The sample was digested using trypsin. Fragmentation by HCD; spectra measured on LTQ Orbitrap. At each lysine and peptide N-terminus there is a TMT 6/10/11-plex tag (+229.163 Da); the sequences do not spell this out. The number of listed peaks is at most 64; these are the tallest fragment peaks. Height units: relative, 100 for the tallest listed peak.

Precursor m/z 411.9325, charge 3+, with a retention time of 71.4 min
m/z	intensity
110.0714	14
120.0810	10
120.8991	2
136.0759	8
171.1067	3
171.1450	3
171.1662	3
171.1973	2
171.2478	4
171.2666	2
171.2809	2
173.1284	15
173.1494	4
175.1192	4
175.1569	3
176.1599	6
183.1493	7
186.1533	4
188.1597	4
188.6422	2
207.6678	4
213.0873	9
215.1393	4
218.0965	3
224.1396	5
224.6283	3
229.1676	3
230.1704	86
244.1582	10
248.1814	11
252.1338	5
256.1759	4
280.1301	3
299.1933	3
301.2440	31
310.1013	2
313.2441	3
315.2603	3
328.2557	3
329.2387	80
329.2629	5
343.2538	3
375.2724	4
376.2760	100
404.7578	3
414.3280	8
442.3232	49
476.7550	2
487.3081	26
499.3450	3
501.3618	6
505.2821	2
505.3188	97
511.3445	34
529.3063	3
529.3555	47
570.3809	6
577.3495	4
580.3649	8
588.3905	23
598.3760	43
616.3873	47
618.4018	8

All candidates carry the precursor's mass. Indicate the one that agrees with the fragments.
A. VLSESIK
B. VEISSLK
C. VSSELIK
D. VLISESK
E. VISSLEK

E

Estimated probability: 95%
Labelled peaks:
  376.28 y1
  505.32 y2
  230.17 cleaved tag
  329.24 b1
  442.32 b2
  529.36 b3
  616.39 b4
  598.38 b4-H2O
  511.34 b3-H2O
  301.24 a1
  487.31 y2-H2O
  588.39 a4
  244.16 y2-H2O++
  618.40 y3
  414.33 a2
  501.36 a3
  188.64 y1++